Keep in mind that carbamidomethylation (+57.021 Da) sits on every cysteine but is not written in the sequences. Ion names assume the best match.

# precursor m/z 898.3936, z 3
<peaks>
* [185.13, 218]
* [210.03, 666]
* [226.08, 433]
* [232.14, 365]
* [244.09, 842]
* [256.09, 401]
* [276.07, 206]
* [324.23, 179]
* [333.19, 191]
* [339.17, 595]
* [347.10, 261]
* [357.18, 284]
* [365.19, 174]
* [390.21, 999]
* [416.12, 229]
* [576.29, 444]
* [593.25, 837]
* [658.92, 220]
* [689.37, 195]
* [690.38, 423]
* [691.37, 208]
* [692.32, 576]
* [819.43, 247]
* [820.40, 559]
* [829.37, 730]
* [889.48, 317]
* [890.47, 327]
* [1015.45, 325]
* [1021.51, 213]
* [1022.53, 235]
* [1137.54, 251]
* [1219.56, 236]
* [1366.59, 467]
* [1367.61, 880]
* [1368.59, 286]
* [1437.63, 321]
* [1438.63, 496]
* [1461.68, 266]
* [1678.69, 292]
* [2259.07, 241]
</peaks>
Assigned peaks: y5 (593.25) | y6 +V (692.32) | y7 +H (829.37) | y8 +W (1015.45) | y10 +GF (1219.56) | y12 +EL (1461.68) | b2 +DC (276.07) | b3 +A (347.10) | b15 (1678.69) | b4-H2O (416.12)
Leading candidate: DCASYALQHADELGFWHVSGNCR
Match confidence: 0.90
Chemical formula: C115H165N35O37S2
Precursor mass error: +1.6 ppm
Backbone bonds with an ion: 8 of 22
Precursor neutral mass: 2692.159 Da

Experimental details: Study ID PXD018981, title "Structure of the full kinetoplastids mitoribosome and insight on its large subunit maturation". The study's record names Leishmania tarentolae and Trypanosoma cruzi cruzi. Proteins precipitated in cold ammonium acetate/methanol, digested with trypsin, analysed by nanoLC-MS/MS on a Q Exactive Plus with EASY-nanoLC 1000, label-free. Proteins were subjected to digestion with trypsin.